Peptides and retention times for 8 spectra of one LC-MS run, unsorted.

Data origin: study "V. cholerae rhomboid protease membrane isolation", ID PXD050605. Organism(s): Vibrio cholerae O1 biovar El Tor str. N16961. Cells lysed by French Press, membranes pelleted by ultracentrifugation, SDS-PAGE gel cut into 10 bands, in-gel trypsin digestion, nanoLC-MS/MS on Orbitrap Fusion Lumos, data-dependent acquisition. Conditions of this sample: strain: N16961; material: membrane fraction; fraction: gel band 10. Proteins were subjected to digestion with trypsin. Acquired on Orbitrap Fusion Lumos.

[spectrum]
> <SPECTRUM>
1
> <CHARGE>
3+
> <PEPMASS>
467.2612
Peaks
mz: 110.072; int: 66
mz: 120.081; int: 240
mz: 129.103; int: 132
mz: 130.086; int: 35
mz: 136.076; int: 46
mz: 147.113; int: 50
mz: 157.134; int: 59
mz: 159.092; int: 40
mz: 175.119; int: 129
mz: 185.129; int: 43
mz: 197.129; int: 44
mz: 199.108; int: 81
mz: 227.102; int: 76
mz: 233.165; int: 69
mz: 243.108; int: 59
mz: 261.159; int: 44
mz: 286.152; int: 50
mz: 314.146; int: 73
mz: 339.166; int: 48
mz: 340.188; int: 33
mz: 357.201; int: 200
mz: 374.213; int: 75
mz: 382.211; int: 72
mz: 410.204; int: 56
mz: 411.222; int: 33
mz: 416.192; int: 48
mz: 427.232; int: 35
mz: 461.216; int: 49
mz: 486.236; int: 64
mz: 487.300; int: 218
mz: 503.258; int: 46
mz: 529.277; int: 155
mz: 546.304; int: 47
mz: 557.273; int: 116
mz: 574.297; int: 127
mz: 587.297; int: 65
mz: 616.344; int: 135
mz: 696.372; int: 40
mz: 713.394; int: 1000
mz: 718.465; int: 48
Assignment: LFAGNAIPELAQR
Reliability: high, 99%
Peaks accounted for:
120.081	imm(F)
157.134	internal-AI-CO
175.119	y1
185.129	internal-AI
199.108	internal-PE-CO
227.102	internal-PE
233.165	a2
243.108	internal-AGN
261.159	b2
286.152	y2-NH3
314.146	internal-AGNA
340.188	internal-IPE
357.201	y6^2
374.213	y3
411.222	internal-AIPE
486.236	b5-NH3
487.300	y4
503.258	b5
546.304	a6
557.273	b6-NH3
574.297	b6
616.344	y5
696.372	y6-NH3
713.394	y6
Retention time: 21.7 min

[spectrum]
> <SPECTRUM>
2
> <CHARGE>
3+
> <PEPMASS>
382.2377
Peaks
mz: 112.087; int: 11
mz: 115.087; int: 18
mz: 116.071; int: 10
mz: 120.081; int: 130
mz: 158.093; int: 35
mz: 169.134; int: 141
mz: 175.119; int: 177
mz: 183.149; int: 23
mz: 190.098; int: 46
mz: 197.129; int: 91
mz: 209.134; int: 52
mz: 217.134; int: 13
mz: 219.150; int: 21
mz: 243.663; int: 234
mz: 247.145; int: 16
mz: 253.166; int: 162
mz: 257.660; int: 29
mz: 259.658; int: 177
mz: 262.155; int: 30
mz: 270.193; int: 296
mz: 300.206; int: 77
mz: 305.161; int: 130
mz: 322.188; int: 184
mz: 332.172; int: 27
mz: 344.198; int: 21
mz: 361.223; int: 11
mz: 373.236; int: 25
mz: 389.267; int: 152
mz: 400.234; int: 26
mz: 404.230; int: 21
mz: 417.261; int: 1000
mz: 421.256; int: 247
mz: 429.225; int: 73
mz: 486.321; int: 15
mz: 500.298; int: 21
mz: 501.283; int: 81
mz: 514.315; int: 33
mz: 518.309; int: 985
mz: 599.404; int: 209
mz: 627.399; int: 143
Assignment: LRFPLPVFR
Reliability: high, 99%
Peaks accounted for:
112.087	imm(R-NH3)
120.081	imm(F)
158.093	y1-NH3
169.134	internal-PV-CO
175.119	y1
197.129	internal-PV
209.134	b3^2
219.150	internal-VF-CO
247.145	internal-VF
253.166	b2-NH3
257.660	b4^2
259.658	y4^2
270.193	b2
305.161	y2-NH3
322.188	y2
344.198	internal-PVF
389.267	a3
400.234	b3-NH3
404.230	y3-NH3
417.261	b3
421.256	y3
486.321	a4
500.298	y4-H2O
501.283	y4-NH3
514.315	b4
518.309	y4
599.404	a5
627.399	b5
Retention time: 22.5 min

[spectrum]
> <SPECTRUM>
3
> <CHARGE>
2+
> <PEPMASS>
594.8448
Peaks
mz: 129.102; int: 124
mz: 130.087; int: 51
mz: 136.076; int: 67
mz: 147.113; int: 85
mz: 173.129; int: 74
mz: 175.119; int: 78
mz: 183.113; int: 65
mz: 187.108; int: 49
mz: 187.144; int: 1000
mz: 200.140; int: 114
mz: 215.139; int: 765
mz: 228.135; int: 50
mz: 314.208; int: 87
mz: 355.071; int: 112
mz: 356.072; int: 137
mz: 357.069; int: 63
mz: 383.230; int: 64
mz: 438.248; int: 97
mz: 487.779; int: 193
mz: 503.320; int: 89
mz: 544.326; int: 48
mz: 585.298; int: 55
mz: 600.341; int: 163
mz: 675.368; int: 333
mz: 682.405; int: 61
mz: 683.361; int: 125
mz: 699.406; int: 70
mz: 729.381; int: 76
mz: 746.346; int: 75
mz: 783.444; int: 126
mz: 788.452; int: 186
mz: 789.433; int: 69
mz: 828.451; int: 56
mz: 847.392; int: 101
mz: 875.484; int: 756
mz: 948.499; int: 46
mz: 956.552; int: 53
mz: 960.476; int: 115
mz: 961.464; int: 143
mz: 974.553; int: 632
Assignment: TLVSLGDKVEK
Reliability: high, 99%
Peaks accounted for:
129.102	y1-H2O
130.087	y1-NH3
147.113	y1
187.108	internal-VS
187.144	a2
215.139	b2
314.208	b3
383.230	b4-H2O
438.248	y8^2
487.779	y9^2
503.320	y4
544.326	y10^2
600.341	y5-H2O
675.368	y6
788.452	y7
875.484	y8
974.553	y9
Retention time: 16.1 min

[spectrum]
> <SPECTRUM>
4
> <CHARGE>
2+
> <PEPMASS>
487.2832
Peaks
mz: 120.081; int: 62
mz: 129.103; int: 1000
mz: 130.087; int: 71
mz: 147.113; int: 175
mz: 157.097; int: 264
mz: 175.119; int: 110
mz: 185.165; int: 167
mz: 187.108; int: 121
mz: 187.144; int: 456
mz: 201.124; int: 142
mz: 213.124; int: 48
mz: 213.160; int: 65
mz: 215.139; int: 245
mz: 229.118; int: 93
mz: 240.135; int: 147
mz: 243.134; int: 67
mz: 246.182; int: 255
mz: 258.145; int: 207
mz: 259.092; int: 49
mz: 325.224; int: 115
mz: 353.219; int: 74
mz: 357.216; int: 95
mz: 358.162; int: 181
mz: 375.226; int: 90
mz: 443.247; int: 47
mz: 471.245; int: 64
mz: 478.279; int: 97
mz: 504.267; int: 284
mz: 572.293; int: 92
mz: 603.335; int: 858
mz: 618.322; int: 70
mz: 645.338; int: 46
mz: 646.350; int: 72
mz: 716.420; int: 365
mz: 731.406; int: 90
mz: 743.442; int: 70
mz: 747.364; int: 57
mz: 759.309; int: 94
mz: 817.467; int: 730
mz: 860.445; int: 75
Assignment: GVTLVEEVK
Reliability: high, 99%
Peaks accounted for:
129.103	a2
130.087	y1-NH3
147.113	y1
157.097	b2
185.165	internal-LV-CO
187.144	internal-TL-CO
201.124	internal-VT
213.160	internal-LV
215.139	internal-TL
229.118	internal-VE
240.135	b3-H2O
246.182	y2
258.145	b3
259.092	internal-EE
353.219	b4-H2O
357.216	y3-H2O
358.162	internal-VEE
375.226	y3
471.245	internal-LVEE
478.279	parent-H2O^2
504.267	y4
603.335	y5
716.420	y6
817.467	y7
Probable second peptide in the scan: IEISELNR (2+), giving y1 175.119, b2 243.134, b4 443.247, b5 572.293, y5 618.322, y6 731.406, y7 860.445
Retention time: 17.6 min

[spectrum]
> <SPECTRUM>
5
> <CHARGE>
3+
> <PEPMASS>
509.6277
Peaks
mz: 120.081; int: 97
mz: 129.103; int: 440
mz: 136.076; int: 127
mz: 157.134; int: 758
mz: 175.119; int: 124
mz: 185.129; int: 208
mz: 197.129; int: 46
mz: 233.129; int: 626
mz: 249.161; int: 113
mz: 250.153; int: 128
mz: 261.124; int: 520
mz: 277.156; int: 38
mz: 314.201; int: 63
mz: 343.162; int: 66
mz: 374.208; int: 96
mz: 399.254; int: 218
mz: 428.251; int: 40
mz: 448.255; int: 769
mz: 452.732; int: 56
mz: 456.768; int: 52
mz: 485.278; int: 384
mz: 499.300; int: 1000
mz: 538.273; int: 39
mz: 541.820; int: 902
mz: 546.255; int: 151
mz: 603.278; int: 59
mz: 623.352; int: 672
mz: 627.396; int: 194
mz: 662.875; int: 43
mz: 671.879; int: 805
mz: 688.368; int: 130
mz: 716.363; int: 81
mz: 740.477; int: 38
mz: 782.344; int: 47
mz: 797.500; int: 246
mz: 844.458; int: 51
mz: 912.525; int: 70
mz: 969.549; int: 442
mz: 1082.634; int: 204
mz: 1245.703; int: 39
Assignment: ALPYIGDGLKPVQR
Reliability: high, 99%
Peaks accounted for:
136.076	imm(Y)
157.134	a2
175.119	y1
185.129	b2
197.129	internal-PV
233.129	internal-PY-CO
249.161	internal-YI-CO
250.153	y4^2
261.124	internal-PY
277.156	internal-YI
314.201	y5^2
343.162	internal-IGDG
374.208	internal-LPY
399.254	y7^2
448.255	y8-NH3^2
456.768	y8^2
485.278	y9^2
499.300	y4
541.820	y10^2
546.255	internal-PYIGD
603.278	internal-PYIGDG
623.352	y11^2
627.396	y5
662.875	y12-H2O^2
671.879	y12^2
740.477	y6
797.500	y7
912.525	y8
969.549	y9
1082.634	y10
1245.703	y11
Retention time: 20.6 min

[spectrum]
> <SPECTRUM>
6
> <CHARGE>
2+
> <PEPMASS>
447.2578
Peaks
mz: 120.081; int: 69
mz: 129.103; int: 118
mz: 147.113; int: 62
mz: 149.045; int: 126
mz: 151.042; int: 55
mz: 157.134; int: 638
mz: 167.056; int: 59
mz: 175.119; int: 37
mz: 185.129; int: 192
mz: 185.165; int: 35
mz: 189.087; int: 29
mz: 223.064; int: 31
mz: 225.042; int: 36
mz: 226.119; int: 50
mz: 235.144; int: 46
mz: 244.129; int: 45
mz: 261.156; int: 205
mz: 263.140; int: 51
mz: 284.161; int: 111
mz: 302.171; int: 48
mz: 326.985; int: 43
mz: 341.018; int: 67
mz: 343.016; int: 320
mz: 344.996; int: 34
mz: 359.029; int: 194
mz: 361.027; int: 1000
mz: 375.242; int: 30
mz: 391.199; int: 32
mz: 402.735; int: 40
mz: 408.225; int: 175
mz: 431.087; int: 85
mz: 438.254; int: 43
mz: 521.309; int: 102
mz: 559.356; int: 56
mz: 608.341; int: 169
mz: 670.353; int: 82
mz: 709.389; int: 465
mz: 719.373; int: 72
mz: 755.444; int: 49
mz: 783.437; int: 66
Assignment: ALTSLFNK
Reliability: high, 99%
Peaks accounted for:
120.081	imm(F)
129.103	y1-H2O
147.113	y1
157.134	a2
185.129	b2
189.087	internal-TS
244.129	y2-NH3
261.156	y2
284.161	internal-LTS-H2O
302.171	internal-LTS
391.199	y3-NH3
402.735	y7-H2O^2
408.225	y3
438.254	parent-H2O^2
521.309	y4
608.341	y5
709.389	y6
Retention time: 20.3 min

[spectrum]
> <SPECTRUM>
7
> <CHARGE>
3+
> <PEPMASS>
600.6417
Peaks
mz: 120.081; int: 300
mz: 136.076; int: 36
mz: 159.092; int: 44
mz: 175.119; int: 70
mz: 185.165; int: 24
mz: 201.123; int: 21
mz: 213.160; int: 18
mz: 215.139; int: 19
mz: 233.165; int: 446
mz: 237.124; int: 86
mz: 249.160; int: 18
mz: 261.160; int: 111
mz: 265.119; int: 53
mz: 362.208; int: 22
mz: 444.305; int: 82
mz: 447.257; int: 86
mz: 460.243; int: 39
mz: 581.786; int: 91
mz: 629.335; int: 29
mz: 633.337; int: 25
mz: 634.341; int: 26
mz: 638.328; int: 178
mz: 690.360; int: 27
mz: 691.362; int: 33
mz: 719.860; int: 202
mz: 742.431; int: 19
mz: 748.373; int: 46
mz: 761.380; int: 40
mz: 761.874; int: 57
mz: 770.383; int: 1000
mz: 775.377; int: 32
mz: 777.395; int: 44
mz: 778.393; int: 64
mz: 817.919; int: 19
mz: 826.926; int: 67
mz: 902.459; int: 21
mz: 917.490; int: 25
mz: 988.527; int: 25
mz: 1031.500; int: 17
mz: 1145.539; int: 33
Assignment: FITYLNEC[Carbamidomethyl]LSDIRR
Reliability: high, 99%
Peaks accounted for:
120.081	imm(F)
136.076	imm(Y)
175.119	y1
201.123	internal-LS
215.139	internal-IT
233.165	a2
237.124	internal-TY-CO
261.160	b2
265.119	internal-TY
362.208	b3
444.305	y3
460.243	y7^2
581.786	y9^2
629.335	y5-NH3
638.328	y10^2
719.860	y11^2
761.380	y12-H2O^2
761.874	y12-NH3^2
770.383	y12^2
817.919	y13-H2O^2
826.926	y13^2
902.459	y7-NH3
1031.500	y8-NH3
1145.539	y9-NH3
Retention time: 21.9 min

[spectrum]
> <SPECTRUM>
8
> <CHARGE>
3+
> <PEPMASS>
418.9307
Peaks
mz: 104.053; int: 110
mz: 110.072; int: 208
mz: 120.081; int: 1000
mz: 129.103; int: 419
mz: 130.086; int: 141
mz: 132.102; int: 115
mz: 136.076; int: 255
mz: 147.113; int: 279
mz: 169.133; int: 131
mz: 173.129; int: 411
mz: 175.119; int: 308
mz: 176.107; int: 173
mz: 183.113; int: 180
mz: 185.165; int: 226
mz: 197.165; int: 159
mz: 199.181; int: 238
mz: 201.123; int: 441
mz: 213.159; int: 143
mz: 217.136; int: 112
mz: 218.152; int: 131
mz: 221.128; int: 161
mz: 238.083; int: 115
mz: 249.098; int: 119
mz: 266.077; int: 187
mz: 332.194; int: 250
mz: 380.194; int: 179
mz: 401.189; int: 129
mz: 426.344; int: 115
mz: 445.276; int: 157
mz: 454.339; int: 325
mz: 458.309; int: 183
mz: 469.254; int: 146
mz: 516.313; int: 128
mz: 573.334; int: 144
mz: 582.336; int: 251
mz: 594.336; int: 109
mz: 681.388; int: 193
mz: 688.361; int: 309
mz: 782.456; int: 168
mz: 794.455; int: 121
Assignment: KVLLIDGALNAK
Reliability: high, 99%
Peaks accounted for:
129.103	y1-H2O
130.086	y1-NH3
147.113	y1
201.123	y2-NH3
218.152	y2
332.194	y3
426.344	a4
445.276	y4
454.339	b4
516.313	y5
573.334	y6
688.361	y7
Retention time: 19.4 min